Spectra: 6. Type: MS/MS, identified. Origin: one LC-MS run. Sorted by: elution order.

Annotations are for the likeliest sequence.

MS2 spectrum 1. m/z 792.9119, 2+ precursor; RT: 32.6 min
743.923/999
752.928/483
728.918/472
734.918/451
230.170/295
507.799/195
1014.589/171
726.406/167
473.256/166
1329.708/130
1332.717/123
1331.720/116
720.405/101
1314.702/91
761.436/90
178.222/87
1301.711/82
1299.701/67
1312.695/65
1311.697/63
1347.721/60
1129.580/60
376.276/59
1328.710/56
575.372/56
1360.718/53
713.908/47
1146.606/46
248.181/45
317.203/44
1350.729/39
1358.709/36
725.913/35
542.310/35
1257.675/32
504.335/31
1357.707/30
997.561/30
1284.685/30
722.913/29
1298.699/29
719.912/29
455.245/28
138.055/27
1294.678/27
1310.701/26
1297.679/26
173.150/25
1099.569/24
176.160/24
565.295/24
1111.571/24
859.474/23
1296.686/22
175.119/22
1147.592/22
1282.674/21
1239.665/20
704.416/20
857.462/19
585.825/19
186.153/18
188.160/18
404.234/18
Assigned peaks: tag ion 230.170 | b1+ 317.203 | y1+ 376.276 | b2+ 404.234 | b3-H3PO4+ 473.256 | y2+ 504.335 | y7++ 507.799 | y8-H3PO4++ 542.310 | y3+ 575.372 | y9-H3PO4++ 585.825 | y4+ 704.416 | b5-H3PO4+ 726.406 | precursor-H3PO4++ 743.923 | y5+ 761.436 | y7-NH3+ 997.561 | y7+ 1014.589 | b9-H3PO4+ 1111.571
Candidates:
  [TMT6plex]-SSS[Phospho]PRGEAQK[TMT6plex] (99%)
Intensity explained: 42% | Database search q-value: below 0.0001 | Protein: Msx2-interacting protein (Spen, Q62504) | Residues: 1873-1882

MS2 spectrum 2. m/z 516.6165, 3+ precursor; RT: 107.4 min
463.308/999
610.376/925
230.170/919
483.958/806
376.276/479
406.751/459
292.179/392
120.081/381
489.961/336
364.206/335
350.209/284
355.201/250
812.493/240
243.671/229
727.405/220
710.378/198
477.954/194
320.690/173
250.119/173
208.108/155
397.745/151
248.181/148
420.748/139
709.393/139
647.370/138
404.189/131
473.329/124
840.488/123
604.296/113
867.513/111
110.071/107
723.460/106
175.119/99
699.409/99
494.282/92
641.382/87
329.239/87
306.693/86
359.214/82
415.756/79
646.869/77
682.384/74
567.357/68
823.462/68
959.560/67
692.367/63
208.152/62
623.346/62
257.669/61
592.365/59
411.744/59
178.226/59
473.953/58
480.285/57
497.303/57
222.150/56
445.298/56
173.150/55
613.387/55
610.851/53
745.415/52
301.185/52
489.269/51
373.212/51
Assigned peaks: imm. F 120.081 | b2++ 222.150 | tag ion 230.170 | b3++ 257.669 | b4-H3PO4++ 292.179 | b5-H3PO4++ 320.690 | b6-H3PO4++ 364.206 | y1+ 376.276 | b6-H2O++ 404.189 | b7-H3PO4++ 420.748 | y2-H2O+ 445.298 | y2+ 463.308 | precursor-H3PO4+++ 483.958 | b8-H3PO4++ 494.282 | b3-NH3+ 497.303 | y3-H2O+ 592.365 | y3+ 610.376 | y4+ 723.460 | b6-H3PO4+ 727.405 | b7-H3PO4+ 840.488 | y6+ 867.513
Candidates:
  [TMT6plex]-RGAS[Phospho]GSIFSK[TMT6plex] (99%)
Intensity explained: 56% | Protein: Serine/threonine-protein kinase MARK2 (Mark2, Q05512) | Residues: 625-634

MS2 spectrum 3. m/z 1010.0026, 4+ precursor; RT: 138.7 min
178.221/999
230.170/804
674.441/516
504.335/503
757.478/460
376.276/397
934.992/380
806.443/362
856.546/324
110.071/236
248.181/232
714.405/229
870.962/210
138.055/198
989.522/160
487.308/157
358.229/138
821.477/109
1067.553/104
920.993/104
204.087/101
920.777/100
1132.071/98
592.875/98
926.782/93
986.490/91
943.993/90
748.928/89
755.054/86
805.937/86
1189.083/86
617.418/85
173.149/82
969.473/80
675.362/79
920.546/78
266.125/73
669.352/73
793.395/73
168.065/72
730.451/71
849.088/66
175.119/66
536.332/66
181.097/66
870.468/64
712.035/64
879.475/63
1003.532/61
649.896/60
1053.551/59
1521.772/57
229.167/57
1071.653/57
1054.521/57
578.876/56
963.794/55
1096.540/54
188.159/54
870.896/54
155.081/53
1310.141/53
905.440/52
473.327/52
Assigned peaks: imm. H 110.071 | tag ion 230.170 | internal QH 266.125 | b1+ 358.229 | y1+ 376.276 | y2-NH3+ 487.308 | y2+ 504.335 | b5++ 536.332 | b6++ 592.875 | y3+ 617.418 | b7++ 649.896 | y4+ 674.441 | b4+ 714.405 | b9-H3PO4++ 748.928 | y5-CH4SO+ 757.478 | b10-H3PO4++ 806.443 | y5+ 821.477 | y6-CH4SO+ 856.546 | b11-H3PO4++ 870.962 | y6+ 920.546 | b12-H3PO4++ 934.992 | b14-H3PO4++ 1067.553 | b5+ 1071.653 | b15-H3PO4++ 1132.071 | b16-H3PO4++ 1189.083
Candidates:
  [TMT6plex]-QLQDK[TMT6plex]LNES[Phospho]DEQHQENEGTNQLVM[Oxidation]GIQK[TMT6plex] (99%)
Intensity explained: 59% | Protein: Transcription initiation factor TFIID subunit 7 (Taf7, Q9R1C0) | Residues: 248-275

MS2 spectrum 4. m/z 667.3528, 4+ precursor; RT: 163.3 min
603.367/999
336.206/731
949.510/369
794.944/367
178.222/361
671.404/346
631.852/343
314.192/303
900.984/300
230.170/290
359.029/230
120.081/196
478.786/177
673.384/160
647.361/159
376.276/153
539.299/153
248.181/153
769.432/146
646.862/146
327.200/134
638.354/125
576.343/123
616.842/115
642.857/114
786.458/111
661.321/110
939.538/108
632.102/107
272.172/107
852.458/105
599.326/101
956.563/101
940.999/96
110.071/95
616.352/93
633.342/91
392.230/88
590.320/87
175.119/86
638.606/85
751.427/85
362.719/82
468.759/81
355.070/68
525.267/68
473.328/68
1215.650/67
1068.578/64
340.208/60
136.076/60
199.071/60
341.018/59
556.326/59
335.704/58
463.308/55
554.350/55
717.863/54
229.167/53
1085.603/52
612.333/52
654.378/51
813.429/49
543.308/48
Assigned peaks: imm. F 120.081 | y1+ 175.119 | tag ion 230.170 | y2+ 272.172 | b4-H3PO4++ 336.206 | y9++ 478.786 | y10++ 543.308 | y5-NH3+ 599.326 | b10-H3PO4++ 612.333 | y5+ 616.352 | y11++ 616.842 | y18+++ 633.342 | precursor-H3PO4++++ 642.857 | b10++ 661.321 | b4-H3PO4+ 671.404 | y12++ 673.384 | b11++ 717.863 | y14++ 751.427 | y7-NH3+ 769.432 | y7+ 786.458 | y15++ 794.944 | y16++ 852.458 | y17++ 900.984 | y9-NH3+ 939.538 | y18-NH3++ 940.999 | y18++ 949.510 | y9+ 956.563 | y10-NH3+ 1068.578 | y10+ 1085.603 | y11-NH3+ 1215.650
Candidates:
  [TMT6plex]-RTTT[Phospho]PPDSGVLFEGLGISTRPR (90%)
Intensity explained: 50% | Protein: E3 ubiquitin-protein ligase Topors (Topors, Q80Z37) | Residues: 204-225

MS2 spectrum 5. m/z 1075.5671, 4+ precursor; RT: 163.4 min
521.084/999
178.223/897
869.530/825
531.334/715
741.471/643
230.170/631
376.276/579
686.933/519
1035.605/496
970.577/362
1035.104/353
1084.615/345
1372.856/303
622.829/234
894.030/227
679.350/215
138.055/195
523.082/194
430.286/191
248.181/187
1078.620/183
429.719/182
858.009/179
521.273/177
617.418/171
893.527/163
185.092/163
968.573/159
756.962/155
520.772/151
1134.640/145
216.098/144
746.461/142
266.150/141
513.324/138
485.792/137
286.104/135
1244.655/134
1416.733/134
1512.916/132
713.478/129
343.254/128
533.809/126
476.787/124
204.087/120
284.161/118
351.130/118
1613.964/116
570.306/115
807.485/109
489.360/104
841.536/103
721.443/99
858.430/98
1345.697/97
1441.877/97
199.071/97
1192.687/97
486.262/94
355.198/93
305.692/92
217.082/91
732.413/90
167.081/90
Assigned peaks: internal SP-H2O 167.081 | internal SP 185.092 | internal SE-H2O 199.071 | internal TN 216.098 | internal SE 217.082 | tag ion 230.170 | internal PSV-H2O 266.150 | internal PSV 284.161 | b1+ 343.254 | internal PSVA 355.198 | y1+ 376.276 | b2+ 430.286 | y2+ 489.360 | b3-H2O+ 513.324 | b3+ 531.334 | y3+ 617.418 | y8++ 686.933 | a5+ 713.478 | y9-H3PO4++ 721.443 | b5+ 741.471 | y4+ 746.461 | y10-H3PO4++ 756.962 | y11-H3PO4++ 807.485 | a6+ 841.536 | y12-H3PO4++ 858.009 | b6+ 869.530 | y13-H3PO4++ 893.527 | y13-H3PO4++ iso1 894.030 | b7+ 970.577 | y16-H3PO4++ 1035.104 | y16-H3PO4++ iso1 1035.605 | y17-H3PO4++ 1078.620 | b8+ 1084.615 | b9+ 1244.655 | b10+ 1345.697 | y8+ 1372.856 | b11+ 1416.733 | y9-H3PO4+ 1441.877 | y10-H3PO4+ 1512.916 | y11-H3PO4+ 1613.964
Candidates:
  [TMT6plex]-LSTPLQTNC[Carbamidomethyl]TASESVVQSPSVATTAS[Phospho]PATK[TMT6plex]EQIK[TMT6plex] (99%)
Intensity explained: 65% | Protein: Aminoacyl tRNA synthase complex-interacting multifunctional protein 1 (Aimp1, P31230) | Residues: 82-115

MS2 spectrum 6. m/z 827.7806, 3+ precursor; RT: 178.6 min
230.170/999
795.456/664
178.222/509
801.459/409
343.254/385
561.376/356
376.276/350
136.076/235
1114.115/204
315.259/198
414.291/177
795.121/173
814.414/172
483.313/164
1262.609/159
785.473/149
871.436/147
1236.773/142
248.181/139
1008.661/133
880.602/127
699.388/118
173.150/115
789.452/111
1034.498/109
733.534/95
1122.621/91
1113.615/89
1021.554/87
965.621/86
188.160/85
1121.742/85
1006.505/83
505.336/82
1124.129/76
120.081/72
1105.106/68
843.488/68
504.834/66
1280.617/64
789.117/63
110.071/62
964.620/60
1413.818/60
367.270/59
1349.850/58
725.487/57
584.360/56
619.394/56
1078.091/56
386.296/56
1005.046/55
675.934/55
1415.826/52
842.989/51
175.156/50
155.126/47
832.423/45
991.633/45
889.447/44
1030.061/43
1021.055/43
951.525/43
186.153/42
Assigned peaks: imm. F 120.081 | imm. Y 136.076 | tag ion 230.170 | a1+ 315.259 | b1+ 343.254 | y2++ 367.270 | y1+ 376.276 | a2+ 386.296 | b2+ 414.291 | b3-H3PO4+ 483.313 | y4++ 504.834 | internal FK[TMT6plex] 505.336 | y5++ 561.376 | b4-H3PO4+ 584.360 | b5-H3PO4+ 699.388 | y2+ 733.534 | y9++ 785.473 | precursor-H3PO4+++ 795.121 | b6-H3PO4+ 814.414 | y10++ 842.989 | y10++ iso1 843.488 | b7-H3PO4+ 871.436 | y3+ 880.602 | y4-NH3+ 991.633 | y4+ 1008.661 | y14-H3PO4++ 1021.055 | y14-H3PO4++ iso1 1021.554 | b8-H3PO4+ 1034.498 | y5+ 1121.742 | y6+ 1236.773 | b10-H3PO4+ 1262.609 | y7+ 1349.850
Candidates:
  [TMT6plex]-LAS[Phospho]TDDGYIDLQFK[TMT6plex]K[TMT6plex] (90%)
  [TMT6plex]-LAST[Phospho]DDGYIDLQFK[TMT6plex]K[TMT6plex] (10%)
Intensity explained: 59% | Protein: Transmembrane protein 230 (Tmem230, Q8CIB6) | Residues: 22-36

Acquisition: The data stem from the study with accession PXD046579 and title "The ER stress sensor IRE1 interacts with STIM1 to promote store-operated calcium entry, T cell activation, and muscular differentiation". Sample origin: Mus musculus. Phosphoproteomic comparison of IRE1 knockout mouse embryonic fibroblasts with knockout cells re-expressing HA-tagged IRE1, grown in 25 mM glucose medium. Biological replicates of both genotypes were TMT-labelled, pooled and analysed in a single multiplexed run after phosphopeptide enrichment. The sample: strain: mouse embryonic fibroblasts; material: cells; medium: 25 mM glucose medium; extract: Fe-NTA phosphopeptide enrichment; mixed genotypes: IRE1 knockout and IRE1 knockout with IRE1-HA re-expression. Proteolysis: trypsin. The peptide ions were fragmented by HCD; the mass spectrometer was Orbitrap Fusion Lumos.